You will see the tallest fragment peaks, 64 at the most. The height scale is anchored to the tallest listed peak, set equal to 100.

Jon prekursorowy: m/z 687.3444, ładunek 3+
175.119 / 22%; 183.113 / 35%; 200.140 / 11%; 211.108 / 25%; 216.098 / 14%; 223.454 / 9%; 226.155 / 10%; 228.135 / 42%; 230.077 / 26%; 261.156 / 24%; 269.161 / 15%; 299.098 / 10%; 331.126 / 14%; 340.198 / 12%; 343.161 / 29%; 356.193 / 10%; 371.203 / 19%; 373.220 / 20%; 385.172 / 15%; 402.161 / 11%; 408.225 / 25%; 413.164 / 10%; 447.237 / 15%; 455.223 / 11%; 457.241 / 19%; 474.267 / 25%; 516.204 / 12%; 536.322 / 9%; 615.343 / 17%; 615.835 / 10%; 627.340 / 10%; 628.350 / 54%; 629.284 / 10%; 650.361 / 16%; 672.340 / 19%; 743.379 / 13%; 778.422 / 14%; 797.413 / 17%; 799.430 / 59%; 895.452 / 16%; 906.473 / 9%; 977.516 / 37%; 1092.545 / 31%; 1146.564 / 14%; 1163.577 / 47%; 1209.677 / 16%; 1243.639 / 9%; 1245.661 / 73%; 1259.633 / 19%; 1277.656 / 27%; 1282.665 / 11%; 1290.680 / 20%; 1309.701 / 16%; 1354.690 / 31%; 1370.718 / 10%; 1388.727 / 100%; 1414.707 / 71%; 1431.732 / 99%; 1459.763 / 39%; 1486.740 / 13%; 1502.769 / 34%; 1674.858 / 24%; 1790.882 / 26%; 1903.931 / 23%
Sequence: LNDSQAPK[Carbamyl]ADAQQNKFNK
Estimated confidence: 90%
Modified residues: carbamylation on K8
Elemental formula: C86H138N28O31
Theoretical neutral mass: 2059.0083 Da
Bonds covered: 13 of 17
Protein match: Immunoglobulin G-binding protein A (spa, P38507)
Location: 85-102
Taxon: Staphylococcus aureus
Observed mass: 2059.011 Da
Peak assignments:
a2 200.14
b2-NH3 211.11
b2 228.14
y2 261.16
internal DSQ 331.13
internal APK[Carbamyl] 340.20
b3 343.16
internal QNK 371.20
internal DSQA 402.16
y3 408.23
b4-NH3 413.16
internal PK[Carbamyl]AD 455.22
y4 536.32
b6 629.28
y5 650.36
y13-NH3 2+ 743.38
y6 778.42
y7 906.47
y8 977.52
y9 1092.55
y10-NH3 1146.56
y10 1163.58
y12-NH3 1414.71
y12 1431.73
y13 1502.77

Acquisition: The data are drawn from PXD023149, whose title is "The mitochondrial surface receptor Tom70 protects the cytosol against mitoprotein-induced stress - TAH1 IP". The sample under study is from Saccharomyces cerevisiae. Enzymatic digestion was performed using trypsin. Spectrometer: Q Exactive HF. Processing: isotope clusters collapsed and converted to charge 1; other peaks left as measured.